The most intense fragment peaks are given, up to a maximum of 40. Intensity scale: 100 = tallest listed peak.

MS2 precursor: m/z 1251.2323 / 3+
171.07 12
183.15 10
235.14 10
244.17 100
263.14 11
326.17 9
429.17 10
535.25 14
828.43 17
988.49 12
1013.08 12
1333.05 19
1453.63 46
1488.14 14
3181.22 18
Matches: {"VYGTNPLTPDTDM(+15.99)DAYTDYEEIKDFGTNPLDPK": "60%", "anything else": "40%"}
Measured neutral mass: 3750.675 Da
What each peak is: 235.14 a2 | 244.17 y2 | 263.14 b2 | 326.17 int(PLD) | 535.25 b5 | 828.43 b8-18 | 988.49 y9 | 1453.63 y25(2+)

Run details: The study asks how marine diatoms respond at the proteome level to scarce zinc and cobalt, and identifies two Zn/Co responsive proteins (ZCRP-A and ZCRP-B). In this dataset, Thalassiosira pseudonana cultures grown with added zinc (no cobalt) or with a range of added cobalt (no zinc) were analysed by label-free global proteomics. The sample: organism: Thalassiosira pseudonana; strain: CCMP1335; material: whole cells; treatment: cobalt added (no zinc); time: log phase; medium: EDTA-buffered trace metal seawater medium. Proteins were proteolysed with trypsin. Instrument of acquisition: Q Exactive.